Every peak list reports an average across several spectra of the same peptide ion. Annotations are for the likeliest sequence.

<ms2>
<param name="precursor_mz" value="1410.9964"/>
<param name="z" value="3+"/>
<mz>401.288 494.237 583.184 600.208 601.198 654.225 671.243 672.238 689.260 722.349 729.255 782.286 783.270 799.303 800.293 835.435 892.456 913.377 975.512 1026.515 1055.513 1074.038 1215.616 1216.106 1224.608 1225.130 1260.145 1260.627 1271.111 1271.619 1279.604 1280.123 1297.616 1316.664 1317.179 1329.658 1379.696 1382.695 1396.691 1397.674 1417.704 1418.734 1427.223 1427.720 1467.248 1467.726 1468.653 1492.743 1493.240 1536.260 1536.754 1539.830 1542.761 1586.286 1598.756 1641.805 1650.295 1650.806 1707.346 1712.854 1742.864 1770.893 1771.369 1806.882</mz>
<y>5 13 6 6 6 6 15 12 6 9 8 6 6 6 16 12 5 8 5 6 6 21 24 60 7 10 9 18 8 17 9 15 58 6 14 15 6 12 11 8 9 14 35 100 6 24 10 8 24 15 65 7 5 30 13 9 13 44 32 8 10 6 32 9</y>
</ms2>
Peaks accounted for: 401.288 y3; 975.512 y8; 1074.038 y17(2+); 1215.616 y20(2+); 1280.123 y21(2+); 1329.658 y22(2+); 1427.720 y24(2+); 1493.240 y25(2+); 1536.754 y26(2+); 1586.286 y27(2+); 1650.806 y28(2+); 1707.346 y29(2+); 1742.864 y30(2+); 1771.369 y31(2+); 1806.882 y32(2+); 1271.111 y21-H2O(2+); 1271.619 y21-NH3(2+); 1418.734 y24-H2O(2+); 1641.805 y28-H2O(2+); 601.198 b5-H2O; 672.238 b6-H2O; 729.255 b7-H2O; 800.293 b8-H2O; 913.377 b9-H2O; 1216.106 y20(2+) iso1
Ranked matches:
* EEMN[Deamidated]NAGAIEVSMPVVQ[Deamidated]PADLWQESGRWEQYGPELLR | 35%
* EEMNN[Deamidated]AGAIEVSMPVVQ[Deamidated]PADLWQESGRWEQYGPELLR | 30%
* EEMN[Deamidated]NAGAIEVSMPVVQPADLWQ[Deamidated]ESGRWEQYGPELLR | 10%
* EEMNN[Deamidated]AGAIEVSMPVVQPADLWQ[Deamidated]ESGRWEQYGPELLR | 5%
* anything else | 20%
Same sequence; the site is what is uncertain.
Protein's organism: Escherichia coli

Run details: Source species: Escherichia coli. The spectra were recorded with HCD fragmentation.